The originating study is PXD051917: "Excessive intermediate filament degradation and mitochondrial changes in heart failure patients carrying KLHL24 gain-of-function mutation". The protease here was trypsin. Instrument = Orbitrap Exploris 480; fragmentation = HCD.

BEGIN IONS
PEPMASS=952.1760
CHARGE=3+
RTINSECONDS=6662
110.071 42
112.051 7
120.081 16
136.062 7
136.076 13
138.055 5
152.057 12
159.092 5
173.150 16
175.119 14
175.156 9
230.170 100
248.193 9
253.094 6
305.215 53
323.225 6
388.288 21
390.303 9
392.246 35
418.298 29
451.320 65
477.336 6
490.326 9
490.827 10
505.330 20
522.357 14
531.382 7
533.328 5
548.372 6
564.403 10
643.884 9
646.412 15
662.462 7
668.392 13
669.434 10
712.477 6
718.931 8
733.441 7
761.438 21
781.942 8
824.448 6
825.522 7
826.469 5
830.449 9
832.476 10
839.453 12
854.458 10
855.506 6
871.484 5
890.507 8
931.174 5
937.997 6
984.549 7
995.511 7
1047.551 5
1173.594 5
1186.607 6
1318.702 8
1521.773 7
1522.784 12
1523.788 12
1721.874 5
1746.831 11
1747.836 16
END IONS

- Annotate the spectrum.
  {"120.081": "imm. F", "159.092": "imm. W", "305.215": "intact tag", "390.303": "a1", "418.298": "b1", "451.320": "y1", "505.330": "y2-NH3", "522.357": "y2", "531.382": "b2", "646.412": "b3", "669.434": "y3", "733.441": "a4", "761.438": "b4", "832.476": "b5", "855.506": "y4", "984.549": "y5", "1047.551": "y13++", "1186.607": "y7"}

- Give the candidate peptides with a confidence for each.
  (+304.21)-LLDDAM(+15.99)AADK(+304.21)SDEWFAK(+304.21)
Reliability: confident, 99%
Competing matches: none close

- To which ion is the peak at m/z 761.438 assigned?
  That peak, m/z 761.438, is b4: the first 4 residues (LLDD), charge 1+.